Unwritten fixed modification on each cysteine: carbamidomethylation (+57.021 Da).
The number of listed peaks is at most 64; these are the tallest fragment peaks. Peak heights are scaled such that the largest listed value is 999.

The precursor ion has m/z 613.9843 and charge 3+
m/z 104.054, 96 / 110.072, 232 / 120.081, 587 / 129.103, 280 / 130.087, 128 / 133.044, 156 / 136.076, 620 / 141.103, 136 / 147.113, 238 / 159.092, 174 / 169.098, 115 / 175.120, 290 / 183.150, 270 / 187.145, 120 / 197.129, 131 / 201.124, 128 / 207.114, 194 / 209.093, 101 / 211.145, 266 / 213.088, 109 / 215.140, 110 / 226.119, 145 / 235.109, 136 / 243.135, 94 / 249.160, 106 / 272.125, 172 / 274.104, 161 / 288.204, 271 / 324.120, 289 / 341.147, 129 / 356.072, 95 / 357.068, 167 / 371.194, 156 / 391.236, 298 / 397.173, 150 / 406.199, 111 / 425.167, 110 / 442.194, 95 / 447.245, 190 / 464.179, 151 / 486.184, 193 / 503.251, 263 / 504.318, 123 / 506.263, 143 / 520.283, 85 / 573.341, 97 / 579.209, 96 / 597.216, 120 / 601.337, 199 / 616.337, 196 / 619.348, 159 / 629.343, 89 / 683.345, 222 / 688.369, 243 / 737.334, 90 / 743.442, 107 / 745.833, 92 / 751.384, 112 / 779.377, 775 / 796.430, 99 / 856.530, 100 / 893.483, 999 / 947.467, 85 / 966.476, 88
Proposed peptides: {"LPPPVDCPAPLYELMK": "99%"}
Elemental formula: C85H134N18O23S2
Precursor error: +0.0 ppm
Intensity explained: 55%
Protein match: Ephrin type-A receptor 1 (EPHA1, P21709)
Position in protein: 845-860
Neutral mass: 1838.931 Da
Peak annotations:
m/z 104.054, 96 [M immonium] / 110.072, 232 [?] / 120.081, 587 [?] / 129.103, 280 [y1-H2O] / 130.087, 128 [y1-NH3] / 133.044, 156 [C(cam) immonium] / 136.076, 620 [Y immonium] / 141.103, 136 [int. PA-CO] / 147.113, 238 [y1] / 159.092, 174 [?] / 169.098, 115 [int. PA] / 175.120, 290 [?] / 183.150, 270 [a2] / 187.145, 120 [?] / 197.129, 131 [int. PV] / 201.124, 128 [?] / 207.114, 194 [?] / 209.093, 101 [?] / 211.145, 266 [b2] / 213.088, 109 [?] / 215.140, 110 [int. EL-CO] / 226.119, 145 [?] / 235.109, 136 [?] / 243.135, 94 [int. EL] / 249.160, 106 [?] / 272.125, 172 [?] / 274.104, 161 [?] / 288.204, 271 [?] / 324.120, 289 [?] / 341.147, 129 [?] / 356.072, 95 [?] / 357.068, 167 [?] / 371.194, 156 [?] / 391.236, 298 [y3] / 397.173, 150 [?] / 406.199, 111 [int. LYE] / 425.167, 110 [?] / 442.194, 95 [?] / 447.245, 190 [y7++] / 464.179, 151 [?] / 486.184, 193 [?] / 503.251, 263 [y4-NH3] / 504.318, 123 [b5] / 506.263, 143 [int. PPPVD] / 520.283, 85 [y4] / 573.341, 97 [?] / 579.209, 96 [?] / 597.216, 120 [?] / 601.337, 199 [b6-H2O] / 616.337, 196 [int. PLYEL] / 619.348, 159 [b6] / 629.343, 89 [?] / 683.345, 222 [y5] / 688.369, 243 [?] / 737.334, 90 [?] / 743.442, 107 [?] / 745.833, 92 [?] / 751.384, 112 [a7] / 779.377, 775 [b7] / 796.430, 99 [y6] / 856.530, 100 [?] / 893.483, 999 [y7] / 947.467, 85 [b9] / 966.476, 88 [?]

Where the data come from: Organism of origin: Homo sapiens. Sample details: material: bladder tissue; method: LC-MS/MS, Q Exactive HF. Protease used: trypsin. The spectra were recorded with HCD fragmentation.